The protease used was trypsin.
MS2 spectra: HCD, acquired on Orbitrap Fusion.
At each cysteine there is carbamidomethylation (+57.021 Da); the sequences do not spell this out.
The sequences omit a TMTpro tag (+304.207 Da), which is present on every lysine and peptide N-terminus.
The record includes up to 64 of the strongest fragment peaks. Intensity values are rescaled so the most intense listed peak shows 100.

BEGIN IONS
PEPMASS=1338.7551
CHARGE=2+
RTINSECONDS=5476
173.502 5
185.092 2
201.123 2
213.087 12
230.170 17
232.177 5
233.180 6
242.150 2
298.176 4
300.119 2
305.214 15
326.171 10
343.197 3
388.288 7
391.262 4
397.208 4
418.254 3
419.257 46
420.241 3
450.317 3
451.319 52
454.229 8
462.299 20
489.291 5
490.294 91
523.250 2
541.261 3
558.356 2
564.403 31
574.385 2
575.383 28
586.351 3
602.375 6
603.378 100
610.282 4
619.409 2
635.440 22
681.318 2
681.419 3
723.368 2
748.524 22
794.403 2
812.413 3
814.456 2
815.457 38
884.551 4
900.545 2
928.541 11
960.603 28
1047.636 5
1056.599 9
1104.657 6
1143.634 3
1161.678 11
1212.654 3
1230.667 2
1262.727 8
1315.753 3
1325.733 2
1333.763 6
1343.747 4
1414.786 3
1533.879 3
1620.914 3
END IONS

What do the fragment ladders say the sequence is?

Precursor record: m/z 1338.7551 | charge 2+ | neutral mass 2675.496 Da.

The y series is read from the C-terminus and starts from water plus a proton (19.018):
y1 451.319: +432.301 = K(+304.21)
y2 564.403: +113.084 = L/I
y3 635.440: +71.037 = A
y4 748.524: +113.084 = L/I
y6 960.603: +212.079 = a gap that could be D + P
y7 1047.636: +87.033 = S
y8 1104.657: +57.021 = G
y9 1161.678: +57.021 = G
y10 1262.727: +101.049 = T
y11 1333.763: +71.036 = A
y13 1533.879: +200.116 = a gap that could be L/I + S, or T + V
y14 1620.914: +87.035 = S
Last y -> MH+ (whole peptide): 1055.59 = a gap that this step does not resolve

Reading the b ions from the N-terminus, with a proton (1.007) as the start:
b1 419.257: +418.250 = N with the terminal +304.21
b2 490.294: +71.037 = A
b3 603.378: +113.084 = L/I
b5 815.457: +212.079 = a gap that could be D + P
b6 928.541: +113.084 = L/I
b7 1056.599: +128.058 = Q
b8 1143.634: +87.035 = S
b9 1230.667: +87.033 = S
b10 1343.747: +113.080 = L/I
b11 1414.786: +71.039 = A

These singly charged ions give only part of the sequence: NAL<212.079>LQSSLATGGS<212.079>LALK. Leu and Ile weigh the same, so both are written L.

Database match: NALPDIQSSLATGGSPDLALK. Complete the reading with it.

PD accounts for the 212.079 gap (calc. 212.080).
PD accounts for the 212.079 gap (calc. 212.080).
Its calculated mass is 2675.499 Da, and the precursor gives 2675.496.

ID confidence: 99%
What each peak is: {"SP internal": 185.09, "SL internal": 201.12, "PD internal": 213.09, "IQ internal": 242.15, "SPD internal": 300.12, "cleaved tag": 305.21, "LPD internal": 326.17, "LATG internal": 343.20, "a1": 391.26, "ALPD internal": 397.21, "b1": 419.26, "y1": 451.32, "PDIQ internal": 454.23, "a2": 462.30, "b2": 490.29, "PDIQS internal": 541.26, "y2": 564.40, "a3": 575.38, "b3-NH3": 586.35, "b3": 603.38, "y3": 635.44, "y4": 748.52, "b5": 815.46, "a6": 900.55, "b6": 928.54, "y6": 960.60, "y7": 1047.64, "b7": 1056.60, "y8": 1104.66, "b8": 1143.63, "y9": 1161.68, "b9-H2O": 1212.65, "b9": 1230.67, "y10": 1262.73, "y11-H2O": 1315.75, "b10-H2O": 1325.73, "y11": 1333.76, "b10": 1343.75, "b11": 1414.79, "y13": 1533.88, "y14": 1620.91}